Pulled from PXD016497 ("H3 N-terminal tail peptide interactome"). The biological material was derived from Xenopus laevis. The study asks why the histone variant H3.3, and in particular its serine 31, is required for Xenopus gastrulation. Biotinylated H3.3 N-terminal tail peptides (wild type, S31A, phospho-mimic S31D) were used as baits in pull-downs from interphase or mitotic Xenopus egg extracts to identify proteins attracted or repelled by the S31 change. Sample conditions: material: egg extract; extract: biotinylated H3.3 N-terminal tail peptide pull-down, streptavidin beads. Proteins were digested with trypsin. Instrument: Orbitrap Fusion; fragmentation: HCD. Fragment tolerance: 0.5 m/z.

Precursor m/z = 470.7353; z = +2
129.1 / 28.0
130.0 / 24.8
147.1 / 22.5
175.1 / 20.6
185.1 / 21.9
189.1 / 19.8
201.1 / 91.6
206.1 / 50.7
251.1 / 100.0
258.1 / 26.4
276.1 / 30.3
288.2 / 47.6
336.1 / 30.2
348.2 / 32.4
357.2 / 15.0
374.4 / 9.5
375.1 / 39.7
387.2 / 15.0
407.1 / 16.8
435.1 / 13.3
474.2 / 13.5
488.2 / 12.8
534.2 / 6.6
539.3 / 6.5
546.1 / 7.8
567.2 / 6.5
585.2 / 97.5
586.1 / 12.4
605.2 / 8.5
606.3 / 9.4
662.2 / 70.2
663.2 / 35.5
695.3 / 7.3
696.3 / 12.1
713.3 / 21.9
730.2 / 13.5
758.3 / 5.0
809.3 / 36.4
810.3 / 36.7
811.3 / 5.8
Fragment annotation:
147.1 → y1 +K
276.1 → y2 +E
375.1 → y3 +V
474.2 → y4 +V
605.2 → y5 +M
662.2 → y6 +G
809.3 → y7 +F
336.1 → b3 +MFG
129.1 → y1-H2O
258.1 → y2-H2O
357.2 → y3-H2O
251.1 → a2
663.2 → y6 iso1
Likeliest peptide: MFGMVVEK (0.99)
Precursor error: +0.3 ppm
Matched intensity: 42%
Residues whose order the peaks leave open: none